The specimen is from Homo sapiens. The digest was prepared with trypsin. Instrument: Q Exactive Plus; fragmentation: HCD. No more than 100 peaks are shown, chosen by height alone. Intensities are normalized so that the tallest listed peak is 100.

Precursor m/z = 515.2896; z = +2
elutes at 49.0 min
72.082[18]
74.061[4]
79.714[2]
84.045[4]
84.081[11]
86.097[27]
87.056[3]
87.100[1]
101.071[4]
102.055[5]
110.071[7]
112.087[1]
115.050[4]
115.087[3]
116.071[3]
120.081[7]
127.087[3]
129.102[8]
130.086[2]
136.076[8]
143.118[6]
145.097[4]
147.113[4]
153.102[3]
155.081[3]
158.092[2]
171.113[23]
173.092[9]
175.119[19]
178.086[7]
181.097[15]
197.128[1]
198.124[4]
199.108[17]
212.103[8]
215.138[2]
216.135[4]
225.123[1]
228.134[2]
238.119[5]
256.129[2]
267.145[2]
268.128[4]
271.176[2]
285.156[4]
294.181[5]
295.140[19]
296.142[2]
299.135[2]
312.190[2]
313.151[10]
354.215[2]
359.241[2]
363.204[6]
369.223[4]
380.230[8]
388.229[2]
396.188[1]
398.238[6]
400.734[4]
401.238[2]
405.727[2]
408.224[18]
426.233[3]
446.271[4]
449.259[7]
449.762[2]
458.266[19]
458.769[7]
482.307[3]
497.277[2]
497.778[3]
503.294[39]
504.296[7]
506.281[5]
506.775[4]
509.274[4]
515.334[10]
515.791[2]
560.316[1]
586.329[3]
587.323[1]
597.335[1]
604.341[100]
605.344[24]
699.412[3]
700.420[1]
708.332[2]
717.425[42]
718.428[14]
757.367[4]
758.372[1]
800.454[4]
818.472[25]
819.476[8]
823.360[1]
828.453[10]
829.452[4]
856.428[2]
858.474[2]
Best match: GGPTLTGSALR
Estimated probability: 99%
Runners-up: none close
Calculated mass: 1028.5615 Da; Bond coverage: 8 of 10; Source protein: von Willebrand factor A domain-containing protein 2 (VWA2, Q5GFL6); Location: 417-427; Protein's organism: Homo sapiens; Precursor neutral mass: 1028.565 Da
What each peak is: 175.12 y1, 359.24 y3, 446.27 y4, 503.29 y5, 604.34 y6, 717.43 y7, 818.47 y8, 458.27 y9(2+), 115.05 b2, 212.10 b3, 313.15 b4, 426.23 b5, 158.09 y1-NH3, 271.18 y2-NH3, 586.33 y6-H2O, 699.41 y7-H2O, 800.45 y8-H2O, 400.73 y8-H2O(2+), 449.26 y9-H2O(2+), 295.14 b4-H2O, 408.22 b5-H2O, 509.27 b6-H2O, 87.06 a2, 285.16 a4, 398.24 a5, 506.28 p-H2O(2+), 506.78 p-NH3(2+), 127.09 internal-GP-CO, 155.08 internal-GP, 171.11 internal-PT-CO, 181.10 internal-PT-H2O, 197.13 internal-TL-H2O, 199.11 internal-PT, 215.14 internal-TL, 238.12 internal-GPT-H2O, 256.13 internal-GPT, 294.18 internal-PTL-H2O, 312.19 internal-PTL, 74.06 imm. T, 86.10 imm. L/I, 112.09 imm. R-NH3, 87.10 imm. L/I+i, 296.14 b4-H2O+i, 401.24 y8-H2O(2+)+i, 449.76 y9-H2O(2+)+i, 458.77 y9(2+)+i, 504.30 y5+i, 605.34 y6+i, 700.42 y7-H2O+i, 718.43 y7+i, 819.48 y8+i
Likely interfering peptide: TAVC(cam)DIPPR, 2+, precursor 514.77. Ions: 173.09 b2, 369.22 y3, 482.31 y4, 597.34 y5, 757.37 y6